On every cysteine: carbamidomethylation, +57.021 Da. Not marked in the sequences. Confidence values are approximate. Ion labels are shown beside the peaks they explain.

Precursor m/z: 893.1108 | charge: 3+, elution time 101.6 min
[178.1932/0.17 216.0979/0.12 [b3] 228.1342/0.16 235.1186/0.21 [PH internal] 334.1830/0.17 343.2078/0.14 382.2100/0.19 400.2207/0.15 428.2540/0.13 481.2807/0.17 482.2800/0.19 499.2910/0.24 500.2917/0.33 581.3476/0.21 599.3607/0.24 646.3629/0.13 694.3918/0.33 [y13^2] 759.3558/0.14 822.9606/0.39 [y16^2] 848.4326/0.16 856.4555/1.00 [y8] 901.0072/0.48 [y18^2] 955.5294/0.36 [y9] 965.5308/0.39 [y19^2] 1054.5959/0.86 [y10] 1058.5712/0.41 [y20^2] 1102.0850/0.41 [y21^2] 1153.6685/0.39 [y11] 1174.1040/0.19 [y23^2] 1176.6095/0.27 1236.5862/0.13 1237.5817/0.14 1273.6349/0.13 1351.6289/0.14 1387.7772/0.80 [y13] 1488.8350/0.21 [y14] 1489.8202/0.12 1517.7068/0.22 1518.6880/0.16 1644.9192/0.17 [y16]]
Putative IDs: {"GASDGSSWEGVGVTPHVVVPAEEALAR": "99%"}
Formula: C116H181N33O40
Theoretical neutral mass: 2676.3144 Da
Protein match: Retinol-binding protein 3 (RBP3, P10745)
Position in protein: 1199-1225
Organism: Homo sapiens
Precursor neutral mass: 2676.311 Da
Order taken from the database: G1-S3, G5-S6, G10-V11, G12-V13, P15-H16, P20-R27

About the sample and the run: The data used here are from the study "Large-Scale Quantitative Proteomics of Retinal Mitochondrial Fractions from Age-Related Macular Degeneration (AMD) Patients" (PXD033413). Origin (species): Homo sapiens. Recorded for this sample: material: retinal pigment epithelium, organelle-enriched fraction; clinical group: early AMD (Minnesota Grading System stage 2). Proteolytic enzyme: trypsin. Run on Orbitrap Fusion Lumos.